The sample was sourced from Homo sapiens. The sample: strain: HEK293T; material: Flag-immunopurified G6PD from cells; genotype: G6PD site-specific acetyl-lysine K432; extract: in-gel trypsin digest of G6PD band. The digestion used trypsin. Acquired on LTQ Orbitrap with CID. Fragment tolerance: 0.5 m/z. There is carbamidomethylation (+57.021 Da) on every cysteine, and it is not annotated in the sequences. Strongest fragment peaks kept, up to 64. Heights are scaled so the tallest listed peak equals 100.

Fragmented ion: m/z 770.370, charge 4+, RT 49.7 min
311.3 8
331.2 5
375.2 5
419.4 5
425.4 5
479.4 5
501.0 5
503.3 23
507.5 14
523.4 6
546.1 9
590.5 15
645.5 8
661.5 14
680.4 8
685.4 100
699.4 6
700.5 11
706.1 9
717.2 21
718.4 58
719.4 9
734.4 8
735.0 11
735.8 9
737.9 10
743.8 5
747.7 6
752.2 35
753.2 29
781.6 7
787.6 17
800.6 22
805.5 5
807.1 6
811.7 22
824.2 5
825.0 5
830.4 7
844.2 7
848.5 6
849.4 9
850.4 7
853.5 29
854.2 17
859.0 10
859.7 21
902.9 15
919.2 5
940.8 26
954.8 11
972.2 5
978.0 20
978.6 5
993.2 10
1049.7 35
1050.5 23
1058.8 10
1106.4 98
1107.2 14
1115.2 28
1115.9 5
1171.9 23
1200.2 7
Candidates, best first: {"EELFQGDAFHQSDTHIFIIMGASGDLAK as its M+1 isotope": "medium"}
Annotation:
- y_5, 503.3
- y_6, 590.5
- y_7, 661.5
- y_8, 718.4
- y_9, 849.4
- y_9^2, 425.4
- y_24^3, 854.2
- y_25^3, 902.9
- y_26^3, 940.8
- b_18^2, 1058.8
- b_19^2, 1115.2
- b_17-H2O^2, 993.2
- b_18-H2O^2, 1049.7
- b_19-H2O^2, 1106.4
- b_20-H2O^2, 1171.9
- b_21-H2O^2, 1200.2
- y_15^2 or b_20^3, 787.6
- y_8 isotope, 719.4